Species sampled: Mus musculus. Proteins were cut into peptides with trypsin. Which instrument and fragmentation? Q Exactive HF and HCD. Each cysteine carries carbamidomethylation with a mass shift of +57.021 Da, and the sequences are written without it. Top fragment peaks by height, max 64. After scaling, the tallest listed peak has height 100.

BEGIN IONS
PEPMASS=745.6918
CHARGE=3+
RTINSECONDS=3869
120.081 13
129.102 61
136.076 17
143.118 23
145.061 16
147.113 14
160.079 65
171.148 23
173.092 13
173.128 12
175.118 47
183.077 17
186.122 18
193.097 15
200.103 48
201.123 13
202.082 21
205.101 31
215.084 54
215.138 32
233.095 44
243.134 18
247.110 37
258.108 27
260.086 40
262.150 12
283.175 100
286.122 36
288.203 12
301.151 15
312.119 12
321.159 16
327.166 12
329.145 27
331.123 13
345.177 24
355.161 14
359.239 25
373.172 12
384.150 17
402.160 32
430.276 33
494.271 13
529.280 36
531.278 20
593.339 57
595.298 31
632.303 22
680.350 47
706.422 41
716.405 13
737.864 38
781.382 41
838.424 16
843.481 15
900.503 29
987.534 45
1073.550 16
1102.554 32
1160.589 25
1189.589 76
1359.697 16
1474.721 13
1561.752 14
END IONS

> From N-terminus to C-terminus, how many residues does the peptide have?
Length: 21 residues.

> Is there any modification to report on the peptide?
Yes, it bears deamidation on N8.

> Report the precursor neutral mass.
The expression (m/z − 1.00728) × 3 evaluates to 2234.054 Da.

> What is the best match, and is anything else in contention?
MTAQELSN(deam)GISDSGHLYAALR
Certainty: 99%

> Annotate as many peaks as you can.
| m/z | ion |
|---|---|
| 1189.589 | y11 |
| 593.339 | y5 |
| 215.084 | b2-H2O |
| 200.103 | internal-AQ |
| 175.118 | y1 |
| 680.350 | y13++ |
| 987.534 | y9 |
| 233.095 | b2 |
| 781.382 | y15++ |
| 706.422 | y6 |
| 260.086 | internal-SN(deam)G |
| 737.864 | y14++ |
| 286.122 | b3-H2O |
| 430.276 | y4 |
| 215.138 | internal-EL-CO |
| 1102.554 | y10 |
| 205.101 | a2 |
| 595.298 | y11++ |
| 900.503 | y8 |
| 329.145 | internal-AQE |
| 258.108 | internal-QE |
| 359.239 | y3 |
| 243.134 | internal-EL |
| 136.076 | immonium Y |
| 145.061 | internal-SG |
| 1359.697 | y13 |
| 301.151 | internal-TAQ |
| 843.481 | y7 |
| 1561.752 | y15 |
| 494.271 | y9++ |
| 173.092 | internal-TA |
| 1474.721 | y14 |
| 201.123 | internal-LS |
| 373.172 | internal-LSN(deam)G |
| 288.203 | y2 |
| 173.128 | internal-LS-CO |